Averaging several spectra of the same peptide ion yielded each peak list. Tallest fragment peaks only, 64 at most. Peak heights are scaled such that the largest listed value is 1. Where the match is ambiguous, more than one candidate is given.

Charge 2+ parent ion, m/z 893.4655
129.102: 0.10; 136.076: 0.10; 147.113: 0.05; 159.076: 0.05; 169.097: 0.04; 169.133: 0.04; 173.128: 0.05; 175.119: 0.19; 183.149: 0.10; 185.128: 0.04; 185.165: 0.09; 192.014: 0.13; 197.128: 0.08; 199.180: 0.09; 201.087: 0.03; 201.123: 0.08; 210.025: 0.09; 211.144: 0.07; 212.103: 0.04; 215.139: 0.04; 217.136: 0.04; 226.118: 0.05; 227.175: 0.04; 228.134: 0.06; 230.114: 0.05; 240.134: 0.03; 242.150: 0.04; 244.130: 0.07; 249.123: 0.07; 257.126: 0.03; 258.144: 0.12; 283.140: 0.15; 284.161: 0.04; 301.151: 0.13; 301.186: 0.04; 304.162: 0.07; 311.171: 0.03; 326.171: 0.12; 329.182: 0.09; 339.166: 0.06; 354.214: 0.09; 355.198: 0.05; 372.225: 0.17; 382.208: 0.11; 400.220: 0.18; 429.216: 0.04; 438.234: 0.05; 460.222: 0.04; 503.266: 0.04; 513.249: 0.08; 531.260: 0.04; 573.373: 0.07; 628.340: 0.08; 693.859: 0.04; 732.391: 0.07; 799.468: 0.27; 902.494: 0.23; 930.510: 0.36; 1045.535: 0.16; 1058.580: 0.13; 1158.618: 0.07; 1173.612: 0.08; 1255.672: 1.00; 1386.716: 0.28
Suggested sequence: AATGVMPLDMPESVLVR
P(correct): 0.99
Modifications: none
Monoisotopic mass: 1784.9165 Da
Backbone bonds with an ion: 10 of 16
Organism: Escherichia coli
Stretches of unproven order: A1-T3, P11-E12, S13-V16
Annotated peaks: int(TG) (159.076), y1 (175.119), int(PL-CO) (183.149), int(PL) (211.144), int(ATG-H2O) (212.103), b3-H2O (226.118), int(ATG) (230.114), int(TGV-H2O) (240.134), b3 (244.130), int(TGV) (258.144), b4-H2O (283.140), b4 (301.151), int(PLD) (326.171), int(ATGV) (329.182), a5 (372.225), b5-H2O (382.208), b5 (400.220), a6 (503.266), b6-H2O (513.249), b6 (531.260), y5 (573.373), y11^2 (628.340), y12^2 (693.859), y7 (799.468), y8 (930.510), y9 (1045.535), y10 (1158.618), y11 (1255.672), y12 (1386.716)

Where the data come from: This sample is of Escherichia coli origin. Frag. method: HCD.